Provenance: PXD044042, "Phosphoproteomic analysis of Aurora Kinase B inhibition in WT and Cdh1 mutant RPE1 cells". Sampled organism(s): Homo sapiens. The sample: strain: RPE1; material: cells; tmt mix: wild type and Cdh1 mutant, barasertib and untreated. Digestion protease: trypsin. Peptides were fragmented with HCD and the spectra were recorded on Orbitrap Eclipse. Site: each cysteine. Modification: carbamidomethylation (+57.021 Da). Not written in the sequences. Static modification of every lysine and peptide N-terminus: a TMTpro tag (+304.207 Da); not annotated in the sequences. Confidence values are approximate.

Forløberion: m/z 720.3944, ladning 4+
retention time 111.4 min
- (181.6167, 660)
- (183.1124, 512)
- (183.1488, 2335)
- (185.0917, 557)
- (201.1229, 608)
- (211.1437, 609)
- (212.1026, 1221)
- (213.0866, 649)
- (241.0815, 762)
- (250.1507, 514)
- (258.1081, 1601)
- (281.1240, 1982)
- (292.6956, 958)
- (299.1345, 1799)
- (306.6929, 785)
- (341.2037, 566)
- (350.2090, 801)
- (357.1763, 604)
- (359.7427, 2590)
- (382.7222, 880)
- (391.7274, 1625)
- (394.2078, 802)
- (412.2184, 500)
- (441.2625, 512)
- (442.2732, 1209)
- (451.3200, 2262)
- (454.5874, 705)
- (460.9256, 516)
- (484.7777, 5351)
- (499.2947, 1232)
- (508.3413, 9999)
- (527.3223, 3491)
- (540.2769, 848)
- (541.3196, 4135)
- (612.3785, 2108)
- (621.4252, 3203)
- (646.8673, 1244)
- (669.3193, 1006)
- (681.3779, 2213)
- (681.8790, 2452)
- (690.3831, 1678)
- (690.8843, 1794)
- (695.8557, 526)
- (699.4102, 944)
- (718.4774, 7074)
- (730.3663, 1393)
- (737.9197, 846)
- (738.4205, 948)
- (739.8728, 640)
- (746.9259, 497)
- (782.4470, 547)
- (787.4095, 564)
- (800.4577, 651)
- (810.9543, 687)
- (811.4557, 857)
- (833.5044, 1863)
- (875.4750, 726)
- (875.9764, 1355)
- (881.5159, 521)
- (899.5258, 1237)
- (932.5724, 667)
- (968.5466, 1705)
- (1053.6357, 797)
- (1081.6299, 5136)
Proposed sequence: HGISTVS[Phospho]LPNSLQEVVDPLGK
Certainty: leaning
Other contenders: HGIST[Phospho]VSLPNSLQEVVDPLGK - doubtful
Taxon: Homo sapiens
What each peak is under the best match: 451.3200 [y1 +K], 508.3413 [y2 +G], 621.4252 [y3 +L], 718.4774 [y4 +P], 359.7427 [y4 2+], 833.5044 [y5 +D], 932.5724 [y6 +V], 442.2732 [b1 +H], 499.2947 [b2 +G], 250.1507 [b2 2+], 612.3785 [b3 +I], 306.6929 [b3 2+], 699.4102 [b4 +S], 350.2090 [b4 2+], 800.4577 [b5 +T], 899.5258 [b6 +V], 695.8557 [b10 2+], 341.2037 [b4-H2O 2+], 782.4470 [b5-H2O], 391.7274 [b5-H2O 2+], 881.5159 [b6-H2O], 441.2625 [b6-H2O 2+], 968.5466 [b7-H3PO4], 484.7777 [b7-H3PO4 2+], 1081.6299 [b8-H3PO4], 541.3196 [b8-H3PO4 2+], 646.8673 [b10-H3PO4 2+], 690.3831 [b11-H3PO4 2+], 730.3663 [b11-H2O 2+], 746.9259 [b12-H3PO4 2+], 810.9543 [b13-H3PO4 2+], 875.4750 [b14-H3PO4 2+], 183.1124 [int IS-H2O], 183.1488 [int LP-CO], 185.0917 [int DP-CO], 201.1229 [int IS], 211.1437 [int LP], 212.1026 [int PN], 213.0866 [int DP], 258.1081 [int QE], 281.1240 [int PNS-H2O], 299.1345 [int PNS], 357.1763 [int QEV], 412.2184 [int LPNS], 540.2769 [int PNSLQ], 669.3193 [int PNSLQE], 690.8843 [b11-H3PO4 2+ M+1], 811.4557 [b13-H3PO4 2+ M+1], 875.9764 [b14-H3PO4 2+ M+1]